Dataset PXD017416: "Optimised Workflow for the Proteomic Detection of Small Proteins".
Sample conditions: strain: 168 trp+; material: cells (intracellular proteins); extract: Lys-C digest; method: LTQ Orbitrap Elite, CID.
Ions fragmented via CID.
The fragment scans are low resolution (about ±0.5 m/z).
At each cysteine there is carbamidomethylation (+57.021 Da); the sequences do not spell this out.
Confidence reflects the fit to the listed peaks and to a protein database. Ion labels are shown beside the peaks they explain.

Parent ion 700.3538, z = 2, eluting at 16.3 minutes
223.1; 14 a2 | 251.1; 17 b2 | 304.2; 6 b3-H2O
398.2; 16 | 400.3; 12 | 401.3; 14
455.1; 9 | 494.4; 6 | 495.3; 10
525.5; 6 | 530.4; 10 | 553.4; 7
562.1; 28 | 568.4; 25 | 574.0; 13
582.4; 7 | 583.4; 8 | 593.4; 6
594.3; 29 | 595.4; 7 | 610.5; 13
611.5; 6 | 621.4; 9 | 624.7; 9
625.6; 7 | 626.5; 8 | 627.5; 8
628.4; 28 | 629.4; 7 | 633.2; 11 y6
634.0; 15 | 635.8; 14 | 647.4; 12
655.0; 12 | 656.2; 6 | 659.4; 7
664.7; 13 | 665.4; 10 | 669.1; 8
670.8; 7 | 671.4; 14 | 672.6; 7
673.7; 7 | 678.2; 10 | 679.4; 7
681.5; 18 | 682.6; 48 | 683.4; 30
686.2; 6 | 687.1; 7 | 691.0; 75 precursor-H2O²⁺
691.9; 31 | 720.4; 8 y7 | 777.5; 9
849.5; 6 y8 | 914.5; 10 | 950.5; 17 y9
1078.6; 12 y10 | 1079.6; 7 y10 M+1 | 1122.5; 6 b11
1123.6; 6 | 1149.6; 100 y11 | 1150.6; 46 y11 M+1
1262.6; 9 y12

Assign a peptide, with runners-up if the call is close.
HIAQTESAVNAMK
Assignment confidence: 99%
Competing matches: none

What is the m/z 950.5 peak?
mz=950.5; ion=y9; description=the last 9 residues (TESAVNAMK), charge 1+

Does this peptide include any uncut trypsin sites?
No site was missed.

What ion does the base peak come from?
The peak at m/z 1149.6 is y11: the last 11 residues (AQTESAVNAMK), charge 1+.